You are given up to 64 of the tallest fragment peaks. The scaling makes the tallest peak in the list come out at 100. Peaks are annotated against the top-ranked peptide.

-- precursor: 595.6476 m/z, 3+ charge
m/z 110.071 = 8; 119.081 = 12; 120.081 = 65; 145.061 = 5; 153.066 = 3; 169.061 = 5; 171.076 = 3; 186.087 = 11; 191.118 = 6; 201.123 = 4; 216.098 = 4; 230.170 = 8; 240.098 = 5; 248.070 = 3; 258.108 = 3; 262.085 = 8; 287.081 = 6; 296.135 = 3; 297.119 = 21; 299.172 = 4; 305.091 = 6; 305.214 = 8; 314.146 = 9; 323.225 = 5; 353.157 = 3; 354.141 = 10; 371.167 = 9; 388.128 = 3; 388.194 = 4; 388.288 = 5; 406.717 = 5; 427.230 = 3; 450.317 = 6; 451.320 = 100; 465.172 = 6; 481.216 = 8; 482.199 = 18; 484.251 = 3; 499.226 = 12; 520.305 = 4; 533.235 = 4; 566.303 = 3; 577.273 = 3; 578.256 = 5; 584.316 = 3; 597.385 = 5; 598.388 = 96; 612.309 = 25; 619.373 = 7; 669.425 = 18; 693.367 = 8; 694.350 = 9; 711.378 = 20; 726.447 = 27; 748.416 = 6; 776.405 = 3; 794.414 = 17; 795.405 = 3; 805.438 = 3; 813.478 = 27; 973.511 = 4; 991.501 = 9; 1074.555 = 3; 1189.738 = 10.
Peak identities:
  451.320 y1 +K(tmtpro)
  598.388 y2 +F
  669.425 y3 +A
  726.447 y4 +G
  813.478 y5 +S
  973.511 y6 +C(cam)
  1074.555 y7 +T
  186.087 b2 +QG
  314.146 b3 +Q
  371.167 b4 +G
  499.226 b5 +Q
  612.309 b6 +L
  711.378 b7 +V
  169.061 b2-NH3
  296.135 b3-H2O
  297.119 b3-NH3
  353.157 b4-H2O
  354.141 b4-NH3
  481.216 b5-H2O
  482.199 b5-NH3
  693.367 b7-H2O
  694.350 b7-NH3
  794.414 b8-H2O
  795.405 b8-NH3
  584.316 a6
  145.061 SG internal
  201.123 VT internal
  216.098 SGA internal
  248.070 C(cam)S internal
  262.085 TC(cam) internal
  287.081 C(cam)SG-H2O internal
  299.172 GQL internal
  305.091 C(cam)SG internal
  427.230 QGQL internal
  120.081 immonium F
  305.214 intact tag
Candidate: QGQGQLVTC(cam)SGAFK(tmtpro)
Assignment confidence: confident
Next best: none
Modified residues: carbamidomethylation on C9 and a TMTpro tag on K14 | Calculated monoisotopic mass: 1783.9212 Da | Precursor mass error: -0.1 ppm | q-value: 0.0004 | Protein's organism: Rattus norvegicus | Order taken from the database: Q1-G2

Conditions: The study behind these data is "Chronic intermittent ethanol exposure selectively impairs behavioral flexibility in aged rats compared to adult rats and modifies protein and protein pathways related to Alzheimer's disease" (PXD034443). Taxonomy: Rattus norvegicus. Recorded for this sample: material: hippocampus; time: young adult (8 weeks old at start); tmt mix: ethanol gavage and water gavage rats; fraction: 22. Peptides were generated by digestion with trypsin. Mass spectrometer used: Q Exactive HF.